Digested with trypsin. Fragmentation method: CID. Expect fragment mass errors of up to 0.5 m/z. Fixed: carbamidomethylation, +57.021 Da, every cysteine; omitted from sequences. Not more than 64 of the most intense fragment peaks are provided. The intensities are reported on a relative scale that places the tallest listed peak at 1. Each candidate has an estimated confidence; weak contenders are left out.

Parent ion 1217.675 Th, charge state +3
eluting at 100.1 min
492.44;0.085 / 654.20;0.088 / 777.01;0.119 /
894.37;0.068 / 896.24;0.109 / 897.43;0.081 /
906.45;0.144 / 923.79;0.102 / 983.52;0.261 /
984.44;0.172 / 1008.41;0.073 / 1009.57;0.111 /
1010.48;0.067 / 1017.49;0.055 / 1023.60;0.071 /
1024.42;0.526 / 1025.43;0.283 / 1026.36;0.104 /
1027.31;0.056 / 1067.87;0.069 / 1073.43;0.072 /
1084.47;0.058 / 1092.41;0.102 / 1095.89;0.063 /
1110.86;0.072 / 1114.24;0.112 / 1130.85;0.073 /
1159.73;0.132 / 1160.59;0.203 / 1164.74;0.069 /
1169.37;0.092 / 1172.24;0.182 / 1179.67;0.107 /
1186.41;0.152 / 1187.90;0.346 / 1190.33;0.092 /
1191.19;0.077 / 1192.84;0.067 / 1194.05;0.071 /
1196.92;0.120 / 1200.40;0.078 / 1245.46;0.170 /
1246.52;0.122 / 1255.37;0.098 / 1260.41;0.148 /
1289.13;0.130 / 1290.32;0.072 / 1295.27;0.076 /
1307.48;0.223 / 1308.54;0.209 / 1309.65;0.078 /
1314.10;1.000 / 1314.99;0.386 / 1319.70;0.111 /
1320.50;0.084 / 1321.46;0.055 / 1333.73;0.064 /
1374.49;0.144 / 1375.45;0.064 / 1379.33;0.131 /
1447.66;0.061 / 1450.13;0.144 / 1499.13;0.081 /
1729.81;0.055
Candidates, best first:
1. LLPM[+15.9949]AIQIQPPNPSSPAPTLFLPSDPPLAWLLAK selected as M+1 | 0.50
Precursor neutral mass: 3650.003 Da (M+1 peak)
Peaks accounted for:
| m/z | ion |
|---|---|
| 1024.42 | y19++ or b9 |
| 1067.87 | y20++ |
| 1159.73 | y22++ |
| 1172.24 | b22++ |
| 1255.37 | b24-H2O++ |
| 1314.10 | y25++ |